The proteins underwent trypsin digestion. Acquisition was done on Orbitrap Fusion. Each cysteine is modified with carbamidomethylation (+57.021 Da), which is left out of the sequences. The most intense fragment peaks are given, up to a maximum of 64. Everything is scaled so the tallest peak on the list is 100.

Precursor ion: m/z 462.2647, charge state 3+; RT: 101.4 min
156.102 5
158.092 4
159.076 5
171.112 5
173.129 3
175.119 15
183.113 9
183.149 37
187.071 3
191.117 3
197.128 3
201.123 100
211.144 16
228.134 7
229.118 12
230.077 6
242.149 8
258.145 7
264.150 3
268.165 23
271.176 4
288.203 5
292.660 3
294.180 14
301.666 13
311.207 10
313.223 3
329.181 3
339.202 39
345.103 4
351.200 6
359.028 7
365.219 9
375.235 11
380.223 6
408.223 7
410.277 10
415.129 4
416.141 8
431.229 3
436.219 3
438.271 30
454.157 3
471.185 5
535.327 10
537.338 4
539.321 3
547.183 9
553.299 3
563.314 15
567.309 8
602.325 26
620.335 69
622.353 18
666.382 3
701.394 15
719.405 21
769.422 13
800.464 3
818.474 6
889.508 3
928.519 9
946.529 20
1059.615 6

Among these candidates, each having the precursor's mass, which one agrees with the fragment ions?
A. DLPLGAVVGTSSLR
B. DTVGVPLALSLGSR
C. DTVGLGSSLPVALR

Candidate A. Matching b and y ions: 13 for A, 2 for B and 3 for C.

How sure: 99%
Peaks accounted for:
  201.123 a2
  620.335 y6
  339.202 PLGA internal
  183.149 LP-CO internal
  438.271 PLGAV internal
  602.325 y6-H2O
  268.165 PLG internal
  719.405 y7
  946.529 y10
  211.144 LP internal
  701.394 y7-H2O
  563.314 y5
  175.119 y1
  301.666 y6-H2O++
  229.118 b2
  375.235 y3
  928.519 y10-H2O
  567.309 b6
  242.149 LGA internal
  228.134 GAV internal
  258.145 VGT internal
  818.474 y8
  351.200 y7-H2O++
  1059.615 y11
  171.112 LG internal
  159.076 GT internal
  288.203 y2
  537.338 PLGAVV internal
  271.176 y2-NH3
  158.092 y1-NH3
  666.382 b7
  800.464 y8-H2O
  539.321 a6
  889.508 y9
Likely co-fragmented peptide: ADDNMAFSGLAFK/3 at m/z 462.88, with b2 187.071, y2 294.180, y3 365.219, b4 416.141, y5 535.327, b5 547.183, y6 622.353, y7 769.422